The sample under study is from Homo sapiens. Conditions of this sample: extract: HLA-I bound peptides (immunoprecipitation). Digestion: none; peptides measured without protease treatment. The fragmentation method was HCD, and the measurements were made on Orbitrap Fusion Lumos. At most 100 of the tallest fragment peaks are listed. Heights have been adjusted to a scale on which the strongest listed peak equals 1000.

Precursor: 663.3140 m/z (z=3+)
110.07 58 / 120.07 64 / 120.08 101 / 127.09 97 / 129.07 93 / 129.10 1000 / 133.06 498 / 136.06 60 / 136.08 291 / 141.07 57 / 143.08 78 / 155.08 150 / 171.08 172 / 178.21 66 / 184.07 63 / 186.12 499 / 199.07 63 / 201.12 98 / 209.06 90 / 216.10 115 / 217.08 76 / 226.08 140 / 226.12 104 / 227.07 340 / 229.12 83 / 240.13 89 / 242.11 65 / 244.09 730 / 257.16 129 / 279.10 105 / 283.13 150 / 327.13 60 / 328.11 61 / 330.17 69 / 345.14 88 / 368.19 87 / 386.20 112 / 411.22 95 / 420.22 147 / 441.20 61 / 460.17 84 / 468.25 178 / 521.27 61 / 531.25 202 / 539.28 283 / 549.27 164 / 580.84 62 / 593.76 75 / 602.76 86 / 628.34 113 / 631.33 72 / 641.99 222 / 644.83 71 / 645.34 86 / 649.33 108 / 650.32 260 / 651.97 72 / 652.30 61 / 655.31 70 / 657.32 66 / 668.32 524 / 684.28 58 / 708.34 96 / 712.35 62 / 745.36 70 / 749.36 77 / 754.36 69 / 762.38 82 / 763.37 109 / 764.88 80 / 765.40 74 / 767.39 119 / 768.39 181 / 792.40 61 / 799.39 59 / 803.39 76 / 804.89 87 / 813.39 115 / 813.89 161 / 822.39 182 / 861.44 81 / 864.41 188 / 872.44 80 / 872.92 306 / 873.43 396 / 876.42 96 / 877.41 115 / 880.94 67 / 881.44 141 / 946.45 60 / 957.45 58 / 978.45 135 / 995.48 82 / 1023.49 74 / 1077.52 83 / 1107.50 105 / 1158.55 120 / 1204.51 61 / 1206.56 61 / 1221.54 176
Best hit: DQTDLEKYNNVEAGKYT
Chance of being right: 0.99
Modified residues: none | Monoisotopic mass: 1986.9171 Da | Intensity explained: 55% | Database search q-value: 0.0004 | Protein: Hydroxymethylglutaryl-CoA synthase, mitochondrial (HMGCS2, P54868) | Precursor neutral mass: 1986.920 Da | Order taken from the database: D1-Q2, E6-K7
Peak identities:
244.09 b2
668.32 y6
186.12 int. GK
873.43 y15++ isotope
227.07 b2-NH3
872.92 y15++
136.08 imm(Y)
539.28 y5
650.32 y6-H2O
864.41 y8-NH3
822.39 y14++
468.25 y4
1221.54 b10
813.89 y14-NH3++
283.13 y2
420.22 int. AGKY
881.44 y8
226.08 b2-H2O
978.45 y9-NH3
257.16 int. AGK
1158.55 y10
767.39 y7
216.10 a2
813.39 y14-H2O++
386.20 int. EAGK
1107.50 b9
201.12 int. DL-CO
708.34 y12++
411.22 y3
129.07 int. AG
345.14 b3
602.76 b10-NH3++
460.17 b4
229.12 int. DL
995.48 y9
764.88 y13++
217.08 int. TD
330.17 int. TDL
120.07 y1
199.07 int. TD-H2O
328.11 b3-NH3
652.30 b11-NH3++
521.27 y5-H2O
1204.51 b10-NH3
327.13 b3-H2O
684.28 b6-H2O